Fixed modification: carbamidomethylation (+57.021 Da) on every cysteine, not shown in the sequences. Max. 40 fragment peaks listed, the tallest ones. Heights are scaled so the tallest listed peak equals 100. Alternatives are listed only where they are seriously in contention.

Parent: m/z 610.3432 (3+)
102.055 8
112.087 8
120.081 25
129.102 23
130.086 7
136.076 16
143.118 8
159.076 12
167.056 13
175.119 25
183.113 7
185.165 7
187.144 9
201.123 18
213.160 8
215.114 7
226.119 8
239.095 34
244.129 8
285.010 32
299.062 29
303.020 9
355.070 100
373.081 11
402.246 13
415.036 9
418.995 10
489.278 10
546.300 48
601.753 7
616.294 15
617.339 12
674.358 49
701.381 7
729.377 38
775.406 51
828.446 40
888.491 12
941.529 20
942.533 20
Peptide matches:
1. KDVSGEIVLITGAGSGLGR [very high, 99%]
Mods: none | Molecular formula: C78H137N23O27 | Calculated monoisotopic mass: 1828.0054 Da | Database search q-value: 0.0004 | Taxon: Rattus norvegicus | Residues the ladder does not order: K1-D2, V3-E6, G16-G18
Peak annotations: 775.406 y9, 674.358 y8, 546.300 y6, 828.446 b8, 729.377 b7, 175.119 y1, 942.533 b9 isotope, 941.529 b9, 616.294 b6, 402.246 y4, 617.339 y7, 888.491 y10, 159.076 internal-TG, 489.278 y5, 226.119 b2-H2O, 112.087 imm(R-NH3), 102.055 imm(E), 244.129 b2, 213.160 internal-IV, 701.381 a7, 215.114 y2-NH3, 185.165 internal-IV-CO

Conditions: organism=Rattus norvegicus. Digested with trypsin.